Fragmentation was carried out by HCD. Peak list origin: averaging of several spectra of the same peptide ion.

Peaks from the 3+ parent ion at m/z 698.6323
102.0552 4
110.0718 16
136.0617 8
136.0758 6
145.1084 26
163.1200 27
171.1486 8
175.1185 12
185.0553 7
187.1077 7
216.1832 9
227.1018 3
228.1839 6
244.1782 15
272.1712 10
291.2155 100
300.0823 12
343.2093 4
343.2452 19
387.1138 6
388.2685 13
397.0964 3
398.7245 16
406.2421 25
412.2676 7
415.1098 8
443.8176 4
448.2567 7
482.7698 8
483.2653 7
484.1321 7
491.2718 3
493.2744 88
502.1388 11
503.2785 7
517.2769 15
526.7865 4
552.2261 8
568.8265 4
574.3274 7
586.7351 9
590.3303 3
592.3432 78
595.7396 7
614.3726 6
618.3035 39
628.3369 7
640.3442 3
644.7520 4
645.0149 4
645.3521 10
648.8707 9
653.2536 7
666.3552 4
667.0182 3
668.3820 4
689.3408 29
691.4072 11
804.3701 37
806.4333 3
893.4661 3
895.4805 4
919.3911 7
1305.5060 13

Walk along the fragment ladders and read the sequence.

Since the precursor at m/z 698.6323 has charge 3+, its neutral mass is 2092.875 Da.

y series, reading in from the C-terminus, initial value water plus a proton (19.018):
y1 291.2155: +272.1977 = K(+144.10)
y2 406.2421: +115.0266 = D
y3 493.2744: +87.0323 = S
y4 592.3432: +99.0688 = V
y5 691.4072: +99.0640 = V
y6 806.4333: +115.0261 = D
y7 893.4661: +87.0328 = S
Beyond the last y ion, up to the whole peptide (MH+): 1200.42 = unidentified residues

The b ions, taken from the N-terminus, build up from a proton (1.007):
b1 244.1782: +243.1709 = V with the terminal +144.10
b2 343.2452: +99.0670 = V
b ion 503.2785: +160.0333 = perhaps C + G (order unknown)
b ion 618.3035: +115.0250 = D
b ion 689.3408: +71.0373 = A
b ion 804.3701: +115.0293 = D
b ion 919.3911: +115.0210 = D

From b 919.3911, y 893.4661 and the neutral mass: 282.03 = unidentified residues

Partial sequence: [+144.1021]-VV(160.0333 Da)DADD(282.03 Da)SDVVSDK[+144.1021].

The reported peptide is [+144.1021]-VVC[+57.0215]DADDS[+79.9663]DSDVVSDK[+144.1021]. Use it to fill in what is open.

Gap 160.0333 -> C[+57.0215] (160.031)
Gap 282.03 -> S[+79.9663]D (282.025)
Peptide mass: 2092.875 Da (calculated).

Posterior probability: 95%
What each peak is: whole tag at 145.1084, internal-VS at 187.1077, a1 at 216.1832, b1 at 244.1782, y1 at 291.2155, b2 at 343.2452, y2 at 406.2421, y3 at 493.2744, b3 at 503.2785, y4-H2O at 574.3274, y4 at 592.3432, b4 at 618.3035, b5 at 689.3408, y5 at 691.4072, b6 at 804.3701, y6 at 806.4333, y7 at 893.4661, b7 at 919.3911, b11-H3PO4 at 1305.5060